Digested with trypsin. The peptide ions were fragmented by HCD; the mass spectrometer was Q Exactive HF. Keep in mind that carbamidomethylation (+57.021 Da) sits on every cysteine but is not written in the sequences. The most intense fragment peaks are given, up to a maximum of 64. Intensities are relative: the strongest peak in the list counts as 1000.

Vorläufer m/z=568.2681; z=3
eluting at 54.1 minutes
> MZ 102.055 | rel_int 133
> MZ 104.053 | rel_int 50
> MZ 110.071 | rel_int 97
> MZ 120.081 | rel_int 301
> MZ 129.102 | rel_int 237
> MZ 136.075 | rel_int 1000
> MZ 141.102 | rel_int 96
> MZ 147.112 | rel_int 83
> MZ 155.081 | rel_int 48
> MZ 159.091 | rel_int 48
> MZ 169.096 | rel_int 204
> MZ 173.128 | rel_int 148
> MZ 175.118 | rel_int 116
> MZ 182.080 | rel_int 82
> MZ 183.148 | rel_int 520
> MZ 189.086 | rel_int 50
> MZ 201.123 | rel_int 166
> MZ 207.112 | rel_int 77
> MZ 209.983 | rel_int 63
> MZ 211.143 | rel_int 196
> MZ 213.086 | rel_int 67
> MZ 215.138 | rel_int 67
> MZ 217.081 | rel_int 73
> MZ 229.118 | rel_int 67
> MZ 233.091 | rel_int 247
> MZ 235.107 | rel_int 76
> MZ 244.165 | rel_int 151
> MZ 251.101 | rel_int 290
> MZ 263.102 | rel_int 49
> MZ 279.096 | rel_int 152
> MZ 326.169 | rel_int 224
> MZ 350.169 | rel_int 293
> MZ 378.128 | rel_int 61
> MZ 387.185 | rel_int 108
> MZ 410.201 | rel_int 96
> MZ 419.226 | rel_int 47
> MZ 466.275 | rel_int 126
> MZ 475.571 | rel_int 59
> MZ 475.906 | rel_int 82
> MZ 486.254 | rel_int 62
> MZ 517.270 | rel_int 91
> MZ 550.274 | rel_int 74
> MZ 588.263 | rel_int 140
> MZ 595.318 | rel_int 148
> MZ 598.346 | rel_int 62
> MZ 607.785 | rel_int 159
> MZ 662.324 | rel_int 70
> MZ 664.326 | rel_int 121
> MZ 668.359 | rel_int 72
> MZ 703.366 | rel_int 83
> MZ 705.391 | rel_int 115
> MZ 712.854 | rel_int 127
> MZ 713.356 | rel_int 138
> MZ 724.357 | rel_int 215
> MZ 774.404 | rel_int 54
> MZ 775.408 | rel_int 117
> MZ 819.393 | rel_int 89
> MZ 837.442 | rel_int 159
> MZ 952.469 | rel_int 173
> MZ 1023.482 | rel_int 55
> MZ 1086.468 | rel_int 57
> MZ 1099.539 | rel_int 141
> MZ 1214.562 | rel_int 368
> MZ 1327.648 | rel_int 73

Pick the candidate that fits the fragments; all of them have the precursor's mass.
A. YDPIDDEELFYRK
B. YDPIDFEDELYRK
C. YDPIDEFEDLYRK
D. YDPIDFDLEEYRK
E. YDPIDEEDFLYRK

Answer: D
Count of matched b and y ions: 10 for A, 11 for B, 10 for C, 15 for D and 10 for E.

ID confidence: very strong
Identified fragments:
ion	m/z
immonium Y	136.075
internal PI-CO	183.148
y9+	1214.562
immonium F	120.081
a2+	251.101
y1-H2O+	129.102
internal DPI	326.169
y5+	724.357
internal PI	211.143
y7+	952.469
internal ID-CO	201.123
y9++	607.785
y6+	837.442
b2+	279.096
y4+	595.318
y8+	1099.539
internal PIDFD	588.263
y11++ isotope	713.356
immonium E	102.055
y11++	712.854
y3+	466.275
y10++	664.326
y1+	147.112
y11+++ isotope	475.906
internal DF-CO	235.107
y8++	550.274
y10+	1327.648
internal DP	213.086
internal ID	229.118
internal DFD	378.128
y11+++	475.571
internal DF	263.102
y6++	419.226